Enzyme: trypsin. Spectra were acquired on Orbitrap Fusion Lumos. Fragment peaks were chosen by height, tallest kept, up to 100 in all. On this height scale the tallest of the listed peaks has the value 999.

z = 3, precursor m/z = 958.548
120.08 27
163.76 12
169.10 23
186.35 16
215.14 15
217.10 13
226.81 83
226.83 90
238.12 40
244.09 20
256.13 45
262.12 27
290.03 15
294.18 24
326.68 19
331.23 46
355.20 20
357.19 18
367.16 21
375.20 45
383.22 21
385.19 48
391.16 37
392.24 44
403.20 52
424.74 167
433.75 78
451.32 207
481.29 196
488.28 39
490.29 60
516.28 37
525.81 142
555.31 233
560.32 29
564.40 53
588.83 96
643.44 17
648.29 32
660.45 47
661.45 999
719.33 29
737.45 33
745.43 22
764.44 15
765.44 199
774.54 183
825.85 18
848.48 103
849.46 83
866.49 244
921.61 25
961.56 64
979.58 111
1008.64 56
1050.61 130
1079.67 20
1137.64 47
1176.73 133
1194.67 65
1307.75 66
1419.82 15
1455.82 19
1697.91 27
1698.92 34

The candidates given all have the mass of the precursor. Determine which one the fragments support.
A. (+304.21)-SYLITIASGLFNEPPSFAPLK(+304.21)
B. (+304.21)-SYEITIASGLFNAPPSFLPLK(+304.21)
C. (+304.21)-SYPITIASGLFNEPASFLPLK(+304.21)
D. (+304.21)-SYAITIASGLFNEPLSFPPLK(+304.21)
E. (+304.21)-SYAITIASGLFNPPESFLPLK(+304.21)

Choice C ((+304.21)-SYPITIASGLFNEPASFLPLK(+304.21)).

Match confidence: 99%
Peak annotations: 120.08 -> immonium F | 169.10 -> internal-PA | 215.14 -> internal-IT | 238.12 -> internal-PAS-H2O | 244.09 -> internal-NE | 256.13 -> internal-PAS | 262.12 -> internal-FN | 331.23 -> y3++ | 375.20 -> internal-LFN | 391.16 -> internal-FNE | 392.24 -> b1 | 403.20 -> internal-PASF | 451.32 -> y1 | 516.28 -> internal-PASFL | 555.31 -> b2 | 564.40 -> y2 | 643.44 -> y3-H2O | 661.45 -> y3 | 737.45 -> a4 | 765.44 -> b4 | 774.54 -> y4 | 848.48 -> b5-H2O | 866.49 -> b5 | 921.61 -> y5 | 961.56 -> b6-H2O | 979.58 -> b6 | 1008.64 -> y6 | 1050.61 -> b7 | 1079.67 -> y7 | 1137.64 -> b8 | 1176.73 -> y8 | 1194.67 -> b9 | 1307.75 -> b10 | 1419.82 -> y10 | 1697.91 -> b13 | 1698.92 -> b13 M+1